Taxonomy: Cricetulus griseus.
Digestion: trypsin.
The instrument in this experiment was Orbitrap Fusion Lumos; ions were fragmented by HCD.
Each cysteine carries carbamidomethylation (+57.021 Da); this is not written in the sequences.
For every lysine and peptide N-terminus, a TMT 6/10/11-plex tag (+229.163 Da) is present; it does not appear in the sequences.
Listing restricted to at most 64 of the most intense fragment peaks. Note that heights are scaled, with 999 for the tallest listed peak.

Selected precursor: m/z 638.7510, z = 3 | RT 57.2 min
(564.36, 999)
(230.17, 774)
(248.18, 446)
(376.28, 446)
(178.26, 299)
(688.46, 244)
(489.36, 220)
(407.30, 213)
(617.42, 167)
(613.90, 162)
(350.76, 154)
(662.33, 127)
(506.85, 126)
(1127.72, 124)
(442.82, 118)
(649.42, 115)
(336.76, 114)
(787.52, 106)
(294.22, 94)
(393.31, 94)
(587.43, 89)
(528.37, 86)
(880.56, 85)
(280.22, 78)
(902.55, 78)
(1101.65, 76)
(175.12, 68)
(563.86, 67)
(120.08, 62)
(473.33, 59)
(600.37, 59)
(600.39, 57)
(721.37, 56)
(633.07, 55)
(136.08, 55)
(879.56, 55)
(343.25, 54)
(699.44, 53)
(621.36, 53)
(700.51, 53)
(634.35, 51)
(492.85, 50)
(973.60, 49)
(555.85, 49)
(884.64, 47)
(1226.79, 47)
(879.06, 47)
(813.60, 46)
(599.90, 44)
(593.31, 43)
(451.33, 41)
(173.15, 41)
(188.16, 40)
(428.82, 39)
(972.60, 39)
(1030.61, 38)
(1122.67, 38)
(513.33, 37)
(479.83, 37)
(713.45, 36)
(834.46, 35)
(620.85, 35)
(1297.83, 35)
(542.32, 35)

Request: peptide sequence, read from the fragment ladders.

For precursor m/z 638.7510 and charge 3+: neutral mass 1913.231 Da.

For the y series, read from the C-terminus and start from water plus a proton (19.018):
y1 376.28: +357.26 = K(+229.16)
y2 489.36: +113.08 = L/I
y3 617.42: +128.06 = Q
y4 688.46: +71.04 = A
y5 787.52: +99.06 = V
y6 902.55: +115.03 = D
y7 1030.61: +128.06 = Q
y8 1101.65: +71.04 = A
Interval from the last y ion to the full peptide (MH+): 812.59 = an open gap

b ions: N-terminus first, starting mass one proton (1.007):
b1 587.43: +586.42 = K(+229.16) with the terminal +229.16
b2 700.51: +113.08 = L/I
b3 813.60: +113.09 = L/I
b4 884.64: +71.04 = A
b6 1127.72: +243.08 = maybe D + Q, or E + N; order not shown
b7 1226.79: +99.07 = V
b8 1297.83: +71.04 = A
MH+ - H2O - last b ion: 598.40 = an open gap

We match the spectrum to KILAQDVAQLK, calculated mass 1913.228 Da. These steps cannot tell L from I.

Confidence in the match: firm, 99%
Fragment annotation:
230.17,tag ion
294.22,b1^2
350.76,b2^2
376.28,y1
407.30,b3^2
442.82,b4^2
489.36,y2
506.85,b5^2
542.32,y8-H2O^2
555.85,b6-NH3^2
564.36,b6^2
587.43,b1
600.39,y3-NH3
613.90,b7^2
617.42,y3
633.07,precursor-NH3^3
649.42,b8^2
688.46,y4
700.51,b2
713.45,b9^2
787.52,y5
813.60,b3
884.64,b4
902.55,y6
1030.61,y7
1101.65,y8
1127.72,b6
1226.79,b7
1297.83,b8